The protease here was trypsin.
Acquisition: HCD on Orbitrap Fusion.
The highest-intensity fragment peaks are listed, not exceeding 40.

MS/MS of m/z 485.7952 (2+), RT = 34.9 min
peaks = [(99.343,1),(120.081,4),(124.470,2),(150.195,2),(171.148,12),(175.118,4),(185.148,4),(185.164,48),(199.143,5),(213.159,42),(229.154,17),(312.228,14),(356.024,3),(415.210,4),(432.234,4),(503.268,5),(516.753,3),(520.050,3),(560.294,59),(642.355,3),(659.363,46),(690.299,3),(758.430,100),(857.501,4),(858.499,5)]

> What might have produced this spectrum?
LVVVGAWAR [99%]

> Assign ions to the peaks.
175.118 -> y1 | 432.234 -> y3 | 503.268 -> y4 | 560.294 -> y5 | 659.363 -> y6 | 758.430 -> y7 | 857.501 -> y8 | 213.159 -> b2 | 312.228 -> b3 | 415.210 -> y3-17 | 185.164 -> a2 | 171.148 -> VV-28 internal | 199.143 -> VV internal

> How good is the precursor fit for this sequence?
A theoretical m/z of 485.7953 puts the error at -0.1 ppm.

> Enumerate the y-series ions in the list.
y1, y3, y4, y5, y6, y7 and y8.